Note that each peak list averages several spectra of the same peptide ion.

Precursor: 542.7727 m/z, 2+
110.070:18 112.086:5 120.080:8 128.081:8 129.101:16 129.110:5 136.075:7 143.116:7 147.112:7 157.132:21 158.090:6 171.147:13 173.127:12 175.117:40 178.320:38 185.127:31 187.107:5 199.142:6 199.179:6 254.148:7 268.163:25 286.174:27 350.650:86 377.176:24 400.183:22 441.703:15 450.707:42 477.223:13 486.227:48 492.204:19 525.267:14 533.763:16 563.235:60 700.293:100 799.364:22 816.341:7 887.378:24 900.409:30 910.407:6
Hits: {"IATVHADSDR": 0.99}
Mods: none
Calculated mass: 1083.5309 Da
Bonds covered: 8 of 9
Taxon: Escherichia coli
Order not shown by the fragments: S8-D9
Peak annotations:
m/z 175.117: y1
m/z 377.176: y3
m/z 492.204: y4
m/z 563.235: y5
m/z 700.293: y6
m/z 350.650: y6 2+
m/z 799.364: y7
m/z 400.183: y7 2+
m/z 900.409: y8
m/z 450.707: y8 2+
m/z 486.227: y9 2+
m/z 185.127: b2
m/z 286.174: b3
m/z 910.407: b9
m/z 158.090: y1-NH3
m/z 441.703: y8-H2O 2+
m/z 477.223: y9-H2O 2+
m/z 268.163: b3-H2O
m/z 157.132: a2
m/z 533.763: p-H2O 2+
m/z 110.070: imm(H)
m/z 112.086: imm(R-NH3)
m/z 129.110: imm(R)

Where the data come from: The sample was sourced from Escherichia coli. Fragmentation was carried out by HCD.